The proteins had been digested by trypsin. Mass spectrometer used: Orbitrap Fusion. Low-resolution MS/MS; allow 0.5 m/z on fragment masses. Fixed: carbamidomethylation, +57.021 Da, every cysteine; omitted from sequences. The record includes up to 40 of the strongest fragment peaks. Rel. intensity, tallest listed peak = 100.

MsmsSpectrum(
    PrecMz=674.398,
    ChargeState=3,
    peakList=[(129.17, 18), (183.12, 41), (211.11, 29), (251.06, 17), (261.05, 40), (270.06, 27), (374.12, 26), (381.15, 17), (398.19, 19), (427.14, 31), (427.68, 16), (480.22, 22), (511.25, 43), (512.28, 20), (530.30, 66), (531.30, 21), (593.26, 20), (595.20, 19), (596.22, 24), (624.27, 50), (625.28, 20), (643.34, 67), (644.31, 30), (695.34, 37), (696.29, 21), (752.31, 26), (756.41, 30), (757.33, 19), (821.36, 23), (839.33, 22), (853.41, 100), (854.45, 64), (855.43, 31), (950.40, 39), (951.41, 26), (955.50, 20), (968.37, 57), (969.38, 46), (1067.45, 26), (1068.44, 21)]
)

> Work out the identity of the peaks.
y2 or b2 at 261.05; y3 or b3 at 374.12; y8++ at 427.14; b4 at 511.25; b4 13C at 512.28; y5 at 530.30; y5 13C at 531.30; b5 at 624.27; y6 at 643.34; y6 13C at 644.31; b6 at 695.34; b6 13C at 696.29; b7 at 752.31; y7 at 756.41; y7 13C at 757.33; b8-H2O at 821.36; b8 at 839.33; y8 at 853.41; y8 13C at 854.45; b9-H2O at 950.40; b9-H2O 13C at 951.41; b9 at 968.37; b10 at 1067.45; b10 13C at 1068.44

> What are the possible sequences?
LFIHLAGSEVTPLLGVLNK
Match probability: 99%